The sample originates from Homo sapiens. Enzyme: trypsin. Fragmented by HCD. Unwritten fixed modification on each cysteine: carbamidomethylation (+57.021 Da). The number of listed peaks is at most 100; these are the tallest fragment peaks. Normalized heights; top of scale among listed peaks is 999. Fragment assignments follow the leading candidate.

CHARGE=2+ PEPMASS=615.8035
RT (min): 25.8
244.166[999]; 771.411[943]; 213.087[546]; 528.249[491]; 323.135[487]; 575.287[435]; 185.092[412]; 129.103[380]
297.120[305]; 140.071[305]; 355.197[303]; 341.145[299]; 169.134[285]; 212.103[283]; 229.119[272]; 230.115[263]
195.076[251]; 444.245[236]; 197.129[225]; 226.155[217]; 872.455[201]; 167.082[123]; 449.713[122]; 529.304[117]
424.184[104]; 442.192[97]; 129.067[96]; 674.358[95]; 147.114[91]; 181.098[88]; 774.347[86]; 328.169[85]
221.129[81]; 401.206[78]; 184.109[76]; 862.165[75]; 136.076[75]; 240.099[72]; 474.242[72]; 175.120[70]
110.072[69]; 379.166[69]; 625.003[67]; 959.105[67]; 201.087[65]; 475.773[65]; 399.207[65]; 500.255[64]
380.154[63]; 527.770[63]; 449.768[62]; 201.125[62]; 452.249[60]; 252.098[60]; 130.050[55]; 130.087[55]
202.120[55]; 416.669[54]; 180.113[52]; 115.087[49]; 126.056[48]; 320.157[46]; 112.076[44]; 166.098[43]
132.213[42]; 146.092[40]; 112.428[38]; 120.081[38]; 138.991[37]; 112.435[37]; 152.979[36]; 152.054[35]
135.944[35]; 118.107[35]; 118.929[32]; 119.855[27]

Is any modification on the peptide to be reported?
Yes, it bears deamidation on Q9.

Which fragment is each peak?
ion	m/z
y1	147.114
y2	244.166
y4	444.245
y5	575.287
y6	674.358
y7	771.411
y8	872.455
y1-H2O	129.103
y1-NH3	130.087
y2-H2O	226.155
y3-H2O	355.197
b2-H2O	213.087
b3-H2O	341.145
b4-H2O	442.192
PVM internal	328.169
PVMA internal	399.207
PVMAQ[Deamidated] internal	528.249

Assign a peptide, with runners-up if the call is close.
ETQTPVMAQ[Deamidated]PK
Reliability: very strong
Alternative assignments: none found

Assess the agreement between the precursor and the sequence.
Theoretical m/z = 615.8054, thus error = -3.0 ppm.

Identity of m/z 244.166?
The peak at m/z 244.166 is assigned to y2, which represents the last 2 residues (PK), charge 1+.

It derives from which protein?
Cytoplasmic dynein 1 intermediate chain 2 (DYNC1I2, Q13409), residues 159 to 169.